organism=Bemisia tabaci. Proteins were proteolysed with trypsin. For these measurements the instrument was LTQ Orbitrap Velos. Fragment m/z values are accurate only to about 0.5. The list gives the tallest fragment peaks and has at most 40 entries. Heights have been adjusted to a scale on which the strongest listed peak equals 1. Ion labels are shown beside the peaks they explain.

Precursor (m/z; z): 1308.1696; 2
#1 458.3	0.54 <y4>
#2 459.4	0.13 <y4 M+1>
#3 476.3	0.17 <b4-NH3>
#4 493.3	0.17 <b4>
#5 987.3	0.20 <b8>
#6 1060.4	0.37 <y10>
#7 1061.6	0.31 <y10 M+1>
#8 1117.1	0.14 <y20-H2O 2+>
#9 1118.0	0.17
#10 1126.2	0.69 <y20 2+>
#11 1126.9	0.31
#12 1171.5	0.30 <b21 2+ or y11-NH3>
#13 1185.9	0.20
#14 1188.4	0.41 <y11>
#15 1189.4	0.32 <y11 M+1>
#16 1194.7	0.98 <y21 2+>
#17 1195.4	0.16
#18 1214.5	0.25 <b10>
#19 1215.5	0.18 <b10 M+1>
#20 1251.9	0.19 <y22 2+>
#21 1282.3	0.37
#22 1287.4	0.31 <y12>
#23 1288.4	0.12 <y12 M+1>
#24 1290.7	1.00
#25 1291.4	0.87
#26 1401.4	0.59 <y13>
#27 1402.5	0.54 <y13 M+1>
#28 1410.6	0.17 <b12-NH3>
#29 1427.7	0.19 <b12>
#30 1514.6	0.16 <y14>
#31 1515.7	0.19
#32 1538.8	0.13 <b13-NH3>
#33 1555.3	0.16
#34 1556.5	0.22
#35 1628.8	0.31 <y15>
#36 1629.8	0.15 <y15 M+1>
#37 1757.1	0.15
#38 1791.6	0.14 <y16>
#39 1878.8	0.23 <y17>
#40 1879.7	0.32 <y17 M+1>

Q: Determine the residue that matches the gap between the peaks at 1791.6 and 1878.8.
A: That is a gap of 87.2, so it matches serine (S) (residue mass 87.0).

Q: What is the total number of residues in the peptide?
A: The peptide has 23 residues.

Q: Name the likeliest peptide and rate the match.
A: LNHKPFSYNINVQSNQASDAIVR
Confidence: 99%
Competing matches: n/a

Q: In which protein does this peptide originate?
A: Hexamerin (A0A2D0YV46), residues 596 to 618 (other genes whose proteins hold it: 1).

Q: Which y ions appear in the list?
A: y4, y10, y11, y12, y13, y14, y15, y16, y17, y20, y21 and y22.

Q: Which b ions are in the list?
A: b4, b8, b10 and b12.

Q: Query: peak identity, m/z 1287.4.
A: The ion at m/z 1287.4 is y12, corresponding to the last 12 residues (VQSNQASDAIVR), charge 1+.